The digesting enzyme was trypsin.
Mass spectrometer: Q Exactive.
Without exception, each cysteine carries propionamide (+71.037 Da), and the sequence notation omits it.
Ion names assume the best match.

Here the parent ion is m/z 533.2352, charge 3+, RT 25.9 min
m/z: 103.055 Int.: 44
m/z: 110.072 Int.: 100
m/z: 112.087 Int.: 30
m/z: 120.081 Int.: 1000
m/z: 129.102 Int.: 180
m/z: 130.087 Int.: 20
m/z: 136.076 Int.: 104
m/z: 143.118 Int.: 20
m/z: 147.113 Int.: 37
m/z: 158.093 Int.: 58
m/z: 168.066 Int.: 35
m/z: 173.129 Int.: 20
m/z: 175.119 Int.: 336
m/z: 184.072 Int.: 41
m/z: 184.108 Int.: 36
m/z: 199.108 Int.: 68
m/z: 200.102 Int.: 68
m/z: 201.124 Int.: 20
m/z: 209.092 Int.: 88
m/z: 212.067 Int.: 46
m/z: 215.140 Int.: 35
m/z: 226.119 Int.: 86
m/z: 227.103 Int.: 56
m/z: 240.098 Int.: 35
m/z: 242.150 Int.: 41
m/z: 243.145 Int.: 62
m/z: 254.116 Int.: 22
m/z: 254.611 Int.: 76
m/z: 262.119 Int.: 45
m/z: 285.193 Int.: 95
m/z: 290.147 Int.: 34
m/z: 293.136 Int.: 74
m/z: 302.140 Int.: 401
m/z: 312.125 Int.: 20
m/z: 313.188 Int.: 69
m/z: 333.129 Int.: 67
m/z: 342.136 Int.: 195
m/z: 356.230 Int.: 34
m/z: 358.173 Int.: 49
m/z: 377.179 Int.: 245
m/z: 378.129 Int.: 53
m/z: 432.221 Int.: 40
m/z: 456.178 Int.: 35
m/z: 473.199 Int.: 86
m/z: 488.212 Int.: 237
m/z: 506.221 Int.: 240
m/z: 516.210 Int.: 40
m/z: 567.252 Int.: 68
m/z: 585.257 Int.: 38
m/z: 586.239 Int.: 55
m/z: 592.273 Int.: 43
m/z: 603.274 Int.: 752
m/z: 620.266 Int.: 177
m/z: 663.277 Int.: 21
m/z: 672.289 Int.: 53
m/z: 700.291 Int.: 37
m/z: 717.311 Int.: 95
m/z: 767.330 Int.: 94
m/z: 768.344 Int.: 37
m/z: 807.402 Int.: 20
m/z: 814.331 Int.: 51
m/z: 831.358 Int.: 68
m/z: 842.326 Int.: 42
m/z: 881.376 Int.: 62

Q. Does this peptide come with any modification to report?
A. No modifications to list.

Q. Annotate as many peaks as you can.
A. 175.119 -> y(1) +R; 290.147 -> y(2) +D; 377.179 -> y(3) +S; 506.221 -> y(4) +E; 603.274 -> y(5) +P; 302.140 -> y(5) 2+; 717.311 -> y(6) +N; 831.358 -> y(7) +N; 243.145 -> b(2) +NK; 358.173 -> b(3) +D; 473.199 -> b(4) +D; 620.266 -> b(5) +F; 767.330 -> b(6) +F; 881.376 -> b(7) +N; 158.093 -> y(1)-NH3; 488.212 -> y(4)-H2O; 585.257 -> y(5)-H2O; 293.136 -> y(5)-H2O 2+; 700.291 -> y(6)-NH3; 814.331 -> y(7)-NH3; 226.119 -> b(2)-NH3; 456.178 -> b(4)-NH3; 592.273 -> a(5); 199.108 -> int. PE-CO; 209.092 -> int. PE-H2O; 227.103 -> int. PE; 262.119 -> int. FN; 378.129 -> int. DDF; 112.087 -> R-NH3 immonium; 120.081 -> F immonium

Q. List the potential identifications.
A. {"NKDDFFNNPESDR": "99%"}

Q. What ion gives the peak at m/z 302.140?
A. The peak at m/z 302.140 is y(5) 2+: the last 5 residues (PESDR), charge 2+.